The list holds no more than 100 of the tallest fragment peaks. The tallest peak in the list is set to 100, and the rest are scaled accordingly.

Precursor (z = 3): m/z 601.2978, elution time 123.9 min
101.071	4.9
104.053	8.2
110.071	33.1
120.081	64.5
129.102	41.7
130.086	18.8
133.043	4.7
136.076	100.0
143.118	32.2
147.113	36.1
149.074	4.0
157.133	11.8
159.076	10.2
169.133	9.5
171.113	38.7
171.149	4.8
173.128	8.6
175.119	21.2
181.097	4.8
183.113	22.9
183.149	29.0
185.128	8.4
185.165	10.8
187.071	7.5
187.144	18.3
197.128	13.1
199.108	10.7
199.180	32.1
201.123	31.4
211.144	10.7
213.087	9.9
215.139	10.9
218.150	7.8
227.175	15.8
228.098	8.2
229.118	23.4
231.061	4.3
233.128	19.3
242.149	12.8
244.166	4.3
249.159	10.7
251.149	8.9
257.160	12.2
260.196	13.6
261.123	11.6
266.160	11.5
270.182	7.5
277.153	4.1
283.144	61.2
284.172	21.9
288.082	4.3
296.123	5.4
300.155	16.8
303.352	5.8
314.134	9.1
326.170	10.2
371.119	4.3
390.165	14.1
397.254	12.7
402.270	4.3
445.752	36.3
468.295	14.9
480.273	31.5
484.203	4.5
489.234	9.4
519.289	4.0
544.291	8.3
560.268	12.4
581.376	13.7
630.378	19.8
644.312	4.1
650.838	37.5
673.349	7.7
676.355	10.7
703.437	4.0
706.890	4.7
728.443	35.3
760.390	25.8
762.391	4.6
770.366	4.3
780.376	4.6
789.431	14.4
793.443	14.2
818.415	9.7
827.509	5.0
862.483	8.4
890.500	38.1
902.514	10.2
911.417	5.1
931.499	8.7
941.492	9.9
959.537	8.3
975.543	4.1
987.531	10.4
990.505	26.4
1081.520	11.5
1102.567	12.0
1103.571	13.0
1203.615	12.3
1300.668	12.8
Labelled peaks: 147.113: y1 +K; 284.172: y2 +H; 397.254: y3 +L; 468.295: y4 +A; 581.376: y5 +L; 728.443: y6 +F; 827.509: y7 +V; 1102.567: y9 +DC(cam); 1203.615: y10 +T; 1300.668: y11 +P; 650.838: y11^2; 229.118: b2 +LD; 129.102: y1-H2O; 130.086: y1-NH3; 266.160: y2-H2O; 484.203: b5-H2O; 201.123: a2; 288.082: int(DDG); 296.123: int(PTD-H2O); 300.155: int(TPT); 314.134: int(PTD); 110.071: imm H; 120.081: imm F; 133.043: imm C(cam); 1103.571: y9 M+1
Proposed sequence: LDDGTPTDC(cam)VFLALHK [confident, 99%]
Molecular formula: C79H124N20O26S; Explained intensity: 32%; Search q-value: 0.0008; Neutral mass: 1800.872 Da

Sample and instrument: The sample: organism: microbial mat metagenome (Epsilon- and Gammaproteobacteria); material: filamentous microbial biofilm; setting: shallow-water marine gas vent, about 3 m depth; extract: total protein, Laemmli buffer and urea, in-gel trypsin digest; method: label-free nanoLC-MS/MS, C18, Q Exactive HF, data-dependent acquisition. The digest was prepared with trypsin.